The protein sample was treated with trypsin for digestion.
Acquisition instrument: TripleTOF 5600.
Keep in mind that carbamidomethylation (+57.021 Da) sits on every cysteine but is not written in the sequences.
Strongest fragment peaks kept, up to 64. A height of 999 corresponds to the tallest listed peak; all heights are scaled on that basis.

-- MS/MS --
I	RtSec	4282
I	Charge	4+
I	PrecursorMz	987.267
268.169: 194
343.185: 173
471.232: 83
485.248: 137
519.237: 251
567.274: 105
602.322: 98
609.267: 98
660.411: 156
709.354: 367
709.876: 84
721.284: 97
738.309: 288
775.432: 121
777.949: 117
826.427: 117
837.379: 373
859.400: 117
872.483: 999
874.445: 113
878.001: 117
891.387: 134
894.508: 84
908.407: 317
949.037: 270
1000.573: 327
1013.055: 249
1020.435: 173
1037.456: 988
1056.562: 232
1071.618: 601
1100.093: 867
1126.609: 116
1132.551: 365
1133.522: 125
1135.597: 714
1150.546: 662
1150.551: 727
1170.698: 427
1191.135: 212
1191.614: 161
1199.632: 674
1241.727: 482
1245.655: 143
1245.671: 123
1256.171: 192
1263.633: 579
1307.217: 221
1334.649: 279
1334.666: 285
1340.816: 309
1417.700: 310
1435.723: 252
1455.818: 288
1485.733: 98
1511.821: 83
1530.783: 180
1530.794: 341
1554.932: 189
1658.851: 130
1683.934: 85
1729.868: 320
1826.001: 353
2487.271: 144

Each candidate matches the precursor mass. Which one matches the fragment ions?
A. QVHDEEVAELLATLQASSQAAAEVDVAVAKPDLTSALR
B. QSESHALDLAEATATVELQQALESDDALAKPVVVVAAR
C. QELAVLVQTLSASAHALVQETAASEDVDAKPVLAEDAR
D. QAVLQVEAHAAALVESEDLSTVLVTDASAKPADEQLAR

Choice A, QVHDEEVAELLATLQASSQAAAEVDVAVAKPDLTSALR.

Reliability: almost certain
Peak assignments: b9 2+ = 519.237, b5 = 609.267, y6 = 660.411, b13-H2O 2+ = 709.354, b6-NH3 = 721.284, b6 = 738.309, y7 = 775.432, y15 2+ = 777.949, b7 = 837.379, y8 = 872.483, b16 2+ = 874.445, y17 2+ = 878.001, b8-NH3 = 891.387, b8 = 908.407, y19 2+ = 949.037, y9 = 1000.573, y20 2+ = 1013.055, b9-NH3 = 1020.435, b9 = 1037.456, y21 2+ = 1056.562, y10 = 1071.618, y22 2+ = 1100.093, y23-H2O 2+ = 1126.609, b10-NH3 = 1133.522, y23 2+ = 1135.597, b10 = 1150.546, y11 = 1170.698, y24-NH3 2+ = 1191.135, y24 2+ = 1199.632, y12 = 1241.727, y25 2+ = 1256.171, b11 = 1263.633, b12 = 1334.666, y13 = 1340.816, b13-H2O = 1417.700, b13 = 1435.723, y14 = 1455.818, b14-H2O = 1530.783, b15-H2O = 1658.851, y16 = 1683.934, b16-H2O = 1729.868, y18 = 1826.001